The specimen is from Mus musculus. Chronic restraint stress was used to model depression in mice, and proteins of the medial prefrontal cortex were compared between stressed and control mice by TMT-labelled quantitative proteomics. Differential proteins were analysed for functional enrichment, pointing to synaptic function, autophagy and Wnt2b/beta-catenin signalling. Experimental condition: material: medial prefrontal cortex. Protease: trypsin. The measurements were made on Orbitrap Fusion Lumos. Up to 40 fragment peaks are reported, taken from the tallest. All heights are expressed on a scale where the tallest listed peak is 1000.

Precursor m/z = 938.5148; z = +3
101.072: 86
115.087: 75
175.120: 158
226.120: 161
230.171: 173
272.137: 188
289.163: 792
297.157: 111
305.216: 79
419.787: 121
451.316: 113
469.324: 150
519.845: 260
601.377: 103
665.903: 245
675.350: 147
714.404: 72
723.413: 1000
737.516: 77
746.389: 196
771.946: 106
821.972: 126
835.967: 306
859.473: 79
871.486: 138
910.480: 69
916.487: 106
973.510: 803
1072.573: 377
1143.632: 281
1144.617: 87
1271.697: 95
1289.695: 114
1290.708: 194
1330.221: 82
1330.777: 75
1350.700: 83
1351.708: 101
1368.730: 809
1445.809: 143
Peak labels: b7 2+ (723.413), y14 (1368.730), y10 (973.510), y2 (289.163), y11 (1072.573), b9 2+ (835.967), y12 (1143.632), b4 2+ (519.845), b6 2+ (665.903), y7 (746.389), y2-NH3 (272.137), internal PQ (226.120), y1 (175.120), b3 2+ (469.324), y6 (675.350), b7 (1445.809), b10 2+ (871.486), b2 2+ (419.787), internal PQA (297.157), y9 (916.487), b8 2+ (771.946), b5 2+ (601.377), y14-NH3 (1351.708), Imm-Q (101.072), y14-H2O (1350.700), whole tag (305.216), y8 (859.473), b1 (737.516), b6 (1330.777), b7-H2O 2+ (714.404)
Putative IDs:
#1 [TMTpro]-K[TMTpro]TVTYEDPQAVGGLASALDNR - 99%
PTMs: a TMTpro tag on the N-terminus and a TMTpro tag on K1 | Theoretical neutral mass: 2812.5216 Da | Precursor mass error: +0.3 ppm | Explained intensity: 87% | Bond coverage: 17 of 20 | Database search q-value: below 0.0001 | Species: Mus musculus | Precursor neutral mass: 2812.523 Da